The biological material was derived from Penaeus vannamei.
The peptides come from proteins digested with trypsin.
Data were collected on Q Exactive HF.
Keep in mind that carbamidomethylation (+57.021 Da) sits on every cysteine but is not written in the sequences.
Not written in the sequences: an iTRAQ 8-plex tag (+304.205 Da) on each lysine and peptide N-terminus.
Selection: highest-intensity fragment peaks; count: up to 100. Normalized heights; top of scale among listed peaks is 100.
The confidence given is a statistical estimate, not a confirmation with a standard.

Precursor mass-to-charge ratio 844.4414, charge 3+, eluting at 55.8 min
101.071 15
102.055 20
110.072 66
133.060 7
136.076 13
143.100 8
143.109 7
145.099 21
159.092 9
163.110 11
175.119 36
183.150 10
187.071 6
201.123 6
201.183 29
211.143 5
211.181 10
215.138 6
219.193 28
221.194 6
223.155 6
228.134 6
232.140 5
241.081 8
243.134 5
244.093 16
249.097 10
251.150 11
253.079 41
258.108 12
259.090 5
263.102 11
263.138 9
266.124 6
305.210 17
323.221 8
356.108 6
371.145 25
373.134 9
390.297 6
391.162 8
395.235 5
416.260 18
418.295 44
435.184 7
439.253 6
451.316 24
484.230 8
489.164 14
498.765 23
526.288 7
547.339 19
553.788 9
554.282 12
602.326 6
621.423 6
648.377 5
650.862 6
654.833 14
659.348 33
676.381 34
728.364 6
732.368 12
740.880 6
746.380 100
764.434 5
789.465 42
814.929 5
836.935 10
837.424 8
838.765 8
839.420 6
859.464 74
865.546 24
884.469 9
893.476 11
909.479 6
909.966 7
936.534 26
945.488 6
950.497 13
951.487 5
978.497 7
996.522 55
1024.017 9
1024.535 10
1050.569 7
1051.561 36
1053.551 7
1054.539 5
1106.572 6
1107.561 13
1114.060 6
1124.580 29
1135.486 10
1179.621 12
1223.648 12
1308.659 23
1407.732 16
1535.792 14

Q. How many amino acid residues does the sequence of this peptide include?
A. A total of 19 residues.

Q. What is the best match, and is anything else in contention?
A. IEELFDQEVQHLSGGELQR - very strong

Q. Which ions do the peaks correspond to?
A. {"Imm-Q": 101.071, "Imm-E": 102.055, "Imm-H": 110.072, "y1": 175.119, "internal GE": 187.071, "internal LS": 201.123, "internal EL-28": 215.138, "internal HL-28": 223.155, "internal VQ": 228.134, "internal EE-18": 241.081, "internal EL": 243.134, "internal DQ": 244.093, "internal HL": 251.150, "internal QE": 258.108, "internal EE": 259.090, "internal FD": 263.102, "internal QH": 266.124, "internal DQE": 373.134, "internal FDQ": 391.162, "y3": 416.260, "b1": 418.295, "y9^2": 498.765, "b2": 547.339, "y10-18^2": 553.788, "y10-17^2": 554.282, "y5": 602.326, "y6": 659.348, "b3": 676.381, "y7-18": 728.364, "y13-17^2": 732.368, "y13^2": 740.880, "y7": 746.380, "b4": 789.465, "b11^2": 836.935, "precursor-17^3": 838.765, "y8": 859.464, "b12-18^2": 884.469, "b12^2": 893.476, "b5": 936.534, "y9": 996.522, "b6": 1051.561, "y10-18": 1106.572, "y10-17": 1107.561, "y10": 1124.580, "b7": 1179.621, "y11": 1223.648, "b8": 1308.659, "b9": 1407.732, "b10": 1535.792}

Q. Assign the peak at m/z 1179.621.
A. m/z 1179.621 is assigned as b7, that is, the first 7 residues (IEELFDQ), charge 1+.

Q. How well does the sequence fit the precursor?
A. The calculated m/z is 844.4396, so the error is +2.1 ppm.

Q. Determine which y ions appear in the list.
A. y1, y3, y5, y6, y7, y8, y9, y10, y11 and y13.